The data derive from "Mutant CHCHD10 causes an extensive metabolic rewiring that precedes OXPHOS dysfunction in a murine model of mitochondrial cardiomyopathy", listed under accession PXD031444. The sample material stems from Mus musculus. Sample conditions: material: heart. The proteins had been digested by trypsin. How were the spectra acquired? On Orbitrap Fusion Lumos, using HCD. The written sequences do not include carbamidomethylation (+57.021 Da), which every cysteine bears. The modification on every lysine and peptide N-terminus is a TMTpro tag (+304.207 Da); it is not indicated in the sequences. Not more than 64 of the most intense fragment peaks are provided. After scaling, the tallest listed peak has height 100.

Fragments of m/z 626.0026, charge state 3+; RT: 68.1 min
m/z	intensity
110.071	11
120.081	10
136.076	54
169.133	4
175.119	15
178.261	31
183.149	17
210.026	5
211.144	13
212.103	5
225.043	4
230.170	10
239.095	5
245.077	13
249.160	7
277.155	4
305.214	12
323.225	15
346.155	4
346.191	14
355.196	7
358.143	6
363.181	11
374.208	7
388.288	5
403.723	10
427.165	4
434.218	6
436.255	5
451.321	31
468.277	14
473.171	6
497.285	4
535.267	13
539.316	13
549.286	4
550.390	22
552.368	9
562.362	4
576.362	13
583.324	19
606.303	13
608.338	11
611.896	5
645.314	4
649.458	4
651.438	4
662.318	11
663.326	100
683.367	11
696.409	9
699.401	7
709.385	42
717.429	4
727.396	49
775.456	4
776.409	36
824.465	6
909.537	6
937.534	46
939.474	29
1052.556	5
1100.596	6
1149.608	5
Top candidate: YASTPLYLGATAGMR (99%)
Mods: only the fixed ones
Elemental formula: C78[13C]7H135N19[15N]2O24S
Matched intensity: 62%
Bond coverage: 12 of 14
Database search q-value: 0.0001
Taxon: Mus musculus
Precursor neutral mass: 1874.986 Da
Order taken from the database: S3-T4, G13-M14
Interpreted peaks: 175.119 (y1); 363.181 (y3); 434.218 (y4); 535.267 (y5); 606.303 (y6); 663.326 (y7); 776.409 (y8); 939.474 (y9); 1052.556 (y10); 1149.608 (y11); 468.277 (b1); 539.316 (b2); 727.396 (b4); 937.534 (b6); 1100.596 (b7); 346.155 (y3-NH3); 645.314 (y7-H2O); 608.338 (b3-H2O); 709.385 (b4-H2O); 699.401 (a4); 909.537 (a6); 183.149 (int(PL-CO)); 211.144 (int(PL)); 249.160 (int(LY-CO)); 277.155 (int(LY)); 374.208 (int(PLY)); 136.076 (imm Y); 305.214 (intact tag)